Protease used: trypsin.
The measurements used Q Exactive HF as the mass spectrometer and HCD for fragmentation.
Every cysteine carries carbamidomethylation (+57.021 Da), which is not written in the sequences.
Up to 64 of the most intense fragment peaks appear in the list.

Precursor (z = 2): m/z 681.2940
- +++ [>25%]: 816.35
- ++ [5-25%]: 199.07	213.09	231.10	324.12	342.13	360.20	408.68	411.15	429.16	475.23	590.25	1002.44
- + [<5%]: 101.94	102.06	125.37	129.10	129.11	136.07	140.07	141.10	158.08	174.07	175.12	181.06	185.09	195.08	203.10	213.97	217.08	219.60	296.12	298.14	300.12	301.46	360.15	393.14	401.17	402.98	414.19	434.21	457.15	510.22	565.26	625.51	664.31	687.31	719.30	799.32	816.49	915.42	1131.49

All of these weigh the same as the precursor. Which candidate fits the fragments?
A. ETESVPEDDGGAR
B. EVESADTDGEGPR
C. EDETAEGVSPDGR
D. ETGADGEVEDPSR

A fits best.

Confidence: very strong
Peaks accounted for: 175.12 y1+; 360.20 y4+; 475.23 y5+; 590.25 y6+; 719.30 y7+; 816.35 y8+; 408.68 y8++; 915.42 y9+; 1002.44 y10+; 1131.49 y11+; 231.10 b2+; 799.32 y8-NH3+; 213.09 b2-H2O+; 342.13 b3-H2O+; 429.16 b4-H2O+; 102.06 a1+; 203.10 a2+; 199.07 int ES-H2O; 217.08 int ES; 129.11 immonium R